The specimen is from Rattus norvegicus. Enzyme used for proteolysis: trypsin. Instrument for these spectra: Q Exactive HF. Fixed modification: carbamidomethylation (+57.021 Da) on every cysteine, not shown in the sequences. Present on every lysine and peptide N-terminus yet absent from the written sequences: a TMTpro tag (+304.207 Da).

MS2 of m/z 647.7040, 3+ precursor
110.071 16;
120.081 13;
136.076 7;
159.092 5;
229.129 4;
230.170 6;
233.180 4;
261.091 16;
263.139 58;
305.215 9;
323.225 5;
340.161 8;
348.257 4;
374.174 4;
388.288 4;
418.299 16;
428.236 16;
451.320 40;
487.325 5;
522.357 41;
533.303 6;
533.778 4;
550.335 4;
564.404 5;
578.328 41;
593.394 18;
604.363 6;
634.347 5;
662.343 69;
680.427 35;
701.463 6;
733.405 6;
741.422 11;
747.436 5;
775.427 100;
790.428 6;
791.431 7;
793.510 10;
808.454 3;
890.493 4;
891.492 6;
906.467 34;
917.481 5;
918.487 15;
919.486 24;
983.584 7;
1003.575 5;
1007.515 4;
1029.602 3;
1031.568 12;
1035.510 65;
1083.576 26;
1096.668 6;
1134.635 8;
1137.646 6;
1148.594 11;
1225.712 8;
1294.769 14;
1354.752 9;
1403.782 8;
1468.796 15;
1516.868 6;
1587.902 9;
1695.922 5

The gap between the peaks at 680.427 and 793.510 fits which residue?
The step is 113.083; leucine or isoleucine (L/I) has residue mass 113.084 and matches it.

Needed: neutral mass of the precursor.
Taking the proton mass 1.00728 off the m/z and then multiplying by 3 gives 1940.090 Da.

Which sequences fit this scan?
NNEIMELLSAAK
Confidence: almost certain
Other candidates: nothing close

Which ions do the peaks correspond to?
  451.320 y1
  522.357 y2
  593.394 y3
  680.427 y4
  793.510 y5
  533.303 b2
  662.343 b3
  775.427 b4
  906.467 b5
  1035.510 b6
  1148.594 b7
  634.347 a3
  747.436 a4
  1007.515 a6
  261.091 int(ME)
  374.174 int(EIM)
  305.215 intact tag

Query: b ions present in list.
b2, b3, b4, b5, b6 and b7.

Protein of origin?
Ankyrin repeat- and BTB/POZ domain-containing protein 3 (Abtb3, D4AC89), residues 1001 to 1012 (not unique: other genes encoding it, 1).

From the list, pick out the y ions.
y1, y2, y3, y4 and y5.

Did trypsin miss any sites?
No.